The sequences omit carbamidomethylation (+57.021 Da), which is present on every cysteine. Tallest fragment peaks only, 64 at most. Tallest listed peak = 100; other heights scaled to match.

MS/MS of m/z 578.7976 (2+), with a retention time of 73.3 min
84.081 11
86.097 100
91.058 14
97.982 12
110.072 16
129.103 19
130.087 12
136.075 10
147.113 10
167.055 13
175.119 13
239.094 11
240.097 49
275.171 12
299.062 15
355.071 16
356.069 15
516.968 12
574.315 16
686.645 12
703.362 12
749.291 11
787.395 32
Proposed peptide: (pyro)-QQLTEAEVQK
Match probability: 99%
Formula: C49H81N13O19
Share of listed intensity explained: 61%
Bond coverage: 5 of 9
From protein: L-lactate dehydrogenase (ldh-1, Q27888)
Residues: 307-316
Taxon: Caenorhabditis elegans
Residues whose order the peaks leave open: Q1-Q2, L3-T4, A6-V8
Matched peaks: y1 (147.11) | y2 (275.17) | y5 (574.32) | y6 (703.36) | b2 (240.10) | y1-H2O (129.10) | y1-NH3 (130.09) | y7-NH3 (787.40) | imm K-NH3 (84.08) | imm L/I (86.10)

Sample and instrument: Sample organism: Caenorhabditis elegans. Enzymatic digestion was performed using trypsin. Which instrument and fragmentation? Q Exactive HF and HCD.